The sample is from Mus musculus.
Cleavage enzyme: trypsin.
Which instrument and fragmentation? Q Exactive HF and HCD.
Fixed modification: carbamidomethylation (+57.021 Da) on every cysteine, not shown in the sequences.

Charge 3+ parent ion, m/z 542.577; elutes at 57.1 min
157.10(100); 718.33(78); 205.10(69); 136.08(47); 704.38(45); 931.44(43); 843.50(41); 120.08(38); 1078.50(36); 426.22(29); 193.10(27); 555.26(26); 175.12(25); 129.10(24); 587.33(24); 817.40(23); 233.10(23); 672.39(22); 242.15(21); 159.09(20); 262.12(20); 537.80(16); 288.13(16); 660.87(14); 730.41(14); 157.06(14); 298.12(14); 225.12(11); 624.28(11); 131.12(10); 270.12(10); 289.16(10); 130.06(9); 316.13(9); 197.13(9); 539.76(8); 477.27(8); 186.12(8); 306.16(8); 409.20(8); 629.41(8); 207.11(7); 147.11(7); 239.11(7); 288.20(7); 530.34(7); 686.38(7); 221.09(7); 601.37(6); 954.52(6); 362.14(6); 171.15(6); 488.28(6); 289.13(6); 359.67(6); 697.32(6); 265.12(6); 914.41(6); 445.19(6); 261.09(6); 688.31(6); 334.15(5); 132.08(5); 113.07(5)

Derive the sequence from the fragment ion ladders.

Charge 3+ and m/z 542.577 put the neutral mass of the precursor at 1624.709 Da.

For the y series, read from the C-terminus and start from water plus a proton (19.018):
y1 175.12: +156.10 = R
y2 289.16: +114.04 = N
y3 426.22: +137.06 = H
y4 555.26: +129.04 = E
y5 718.33: +163.07 = Y
y6 817.40: +99.07 = V
y7 931.44: +114.04 = N
y8 1078.50: +147.06 = F
Subtract the last y ion from the whole peptide (MH+): 547.22 = residues not identified by this step

b ions read from the N-terminal end; the starting point is a proton (1.007):
b2 233.10: +232.09 = perhaps M + T (order unknown)
b3 362.14: +129.04 = E

Between the cleavages of b 362.14 and y 1078.50, by the precursor mass: 186.08 = W

From these steps alone: <gap 232.09>EWFNVYEHNR.

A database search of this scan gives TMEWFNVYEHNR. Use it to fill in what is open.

232.09 = TM (calculated 232.088)
Total: 1624.709 Da calculated, 1624.709 Da from the precursor.

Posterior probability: 0.99
What each peak is: immonium F = 120.08; immonium Y = 136.08; immonium W = 159.09; y(1) = 175.12; a(2) = 205.10; b(2) = 233.10; int. ME = 261.09; int. FN = 262.12; int. EW-CO = 288.13; y(2) = 289.16; int. EW-H2O = 298.12; int. WF-CO = 306.16; int. EW = 316.13; int. WF = 334.15; y(5)^2 = 359.67; b(3) = 362.14; y(3) = 426.22; y(8)^2 = 539.76; y(4) = 555.26; y(9)-NH3^2 = 624.28; y(10)-H2O^2 = 688.31; y(10)^2 = 697.32; y(5) = 718.33; y(6) = 817.40; y(7)-NH3 = 914.41; y(7) = 931.44; y(8) = 1078.50